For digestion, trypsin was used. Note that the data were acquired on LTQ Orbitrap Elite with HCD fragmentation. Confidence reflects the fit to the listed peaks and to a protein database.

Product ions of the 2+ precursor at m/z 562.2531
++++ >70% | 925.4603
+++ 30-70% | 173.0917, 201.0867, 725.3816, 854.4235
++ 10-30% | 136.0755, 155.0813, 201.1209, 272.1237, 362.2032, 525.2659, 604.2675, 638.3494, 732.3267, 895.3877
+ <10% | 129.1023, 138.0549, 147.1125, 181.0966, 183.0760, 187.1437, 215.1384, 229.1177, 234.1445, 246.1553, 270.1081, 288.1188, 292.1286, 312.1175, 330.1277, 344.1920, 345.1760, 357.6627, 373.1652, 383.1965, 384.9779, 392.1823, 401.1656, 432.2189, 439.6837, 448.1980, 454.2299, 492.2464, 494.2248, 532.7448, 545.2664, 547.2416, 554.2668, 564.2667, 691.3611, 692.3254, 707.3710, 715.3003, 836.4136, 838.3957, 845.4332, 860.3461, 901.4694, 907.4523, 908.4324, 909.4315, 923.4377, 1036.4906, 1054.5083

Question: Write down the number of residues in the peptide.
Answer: It contains 10 residues.

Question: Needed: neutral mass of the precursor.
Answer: Neutral mass: 1122.492 Da; formula: (m/z − 1.00728) × 2.

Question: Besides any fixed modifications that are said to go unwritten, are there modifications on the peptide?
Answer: No reportable modification.

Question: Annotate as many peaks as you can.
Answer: y_2 +AR = 246.1553, y_4 +GE = 432.2189, y_5 +D = 547.2416, y_6 +G = 604.2675, y_7 +Q = 732.3267, y_8 +Y = 895.3877, y_8^2 = 448.1980, b_2 +DL = 229.1177, b_3 +Y = 392.1823, y_7-17 = 715.3003, y_7-18^2 = 357.6627, y_8-17^2 = 439.6837, b_8-18 = 860.3461, a_2 = 201.1209, imm Y = 136.0755

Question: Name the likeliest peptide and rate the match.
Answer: DLYQGDGEAR
Assignment confidence: 99%

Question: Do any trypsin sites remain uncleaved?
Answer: Missed cleavages: none.

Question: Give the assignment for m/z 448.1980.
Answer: m/z 448.1980 is y_8^2: the last 8 residues (YQGDGEAR), charge 2+.